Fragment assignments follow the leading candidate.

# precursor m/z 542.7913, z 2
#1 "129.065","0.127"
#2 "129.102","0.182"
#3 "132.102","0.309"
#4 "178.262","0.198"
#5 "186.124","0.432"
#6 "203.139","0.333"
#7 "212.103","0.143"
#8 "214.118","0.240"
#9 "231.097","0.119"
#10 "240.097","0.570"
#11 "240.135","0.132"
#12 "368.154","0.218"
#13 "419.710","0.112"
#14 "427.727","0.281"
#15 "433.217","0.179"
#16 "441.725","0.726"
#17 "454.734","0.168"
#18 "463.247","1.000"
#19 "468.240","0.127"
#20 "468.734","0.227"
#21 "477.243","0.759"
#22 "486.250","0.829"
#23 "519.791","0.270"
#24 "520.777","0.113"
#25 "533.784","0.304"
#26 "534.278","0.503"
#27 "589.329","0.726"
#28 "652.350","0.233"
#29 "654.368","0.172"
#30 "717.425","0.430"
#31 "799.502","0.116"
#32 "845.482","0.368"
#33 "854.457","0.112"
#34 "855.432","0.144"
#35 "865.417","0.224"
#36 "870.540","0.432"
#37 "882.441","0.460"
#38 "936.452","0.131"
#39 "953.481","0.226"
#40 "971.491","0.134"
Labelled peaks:
132.10: y1
203.14: y2
212.10: a2
231.10: int(TE)
240.10: b2
368.15: b3
441.73: b7(2+)
468.24: b8-H2O(2+)
468.73: b8-NH3(2+)
477.24: b8(2+)
533.78: p-H2O(2+)
534.28: p-NH3(2+)
589.33: y5
652.35: b5
717.43: y6
845.48: y7
865.42: b7-NH3
882.44: b7
936.45: b8-NH3
953.48: b8
Putative peptide: (pyro)-QQQKRTEAL 99%
Mods: cyclisation to pyroglutamate on the N-terminus | Mass error: +0.7 ppm | Intensity explained: 57% | Bond coverage: 6 of 8 | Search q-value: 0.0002 | Protein: Protein SCO2 homolog, mitochondrial (SCO2, O43819) | Taxon: Homo sapiens | Precursor neutral mass: 1083.568 Da | Order taken from the database: Q1-Q2, T6-E7

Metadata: Sample source (organism): Homo sapiens. Sample details: clinical group: acute myeloid leukemia; extract: HLA-bound peptides (immunoprecipitation). Enzyme: none (no digestion step). The fragmentation method was HCD.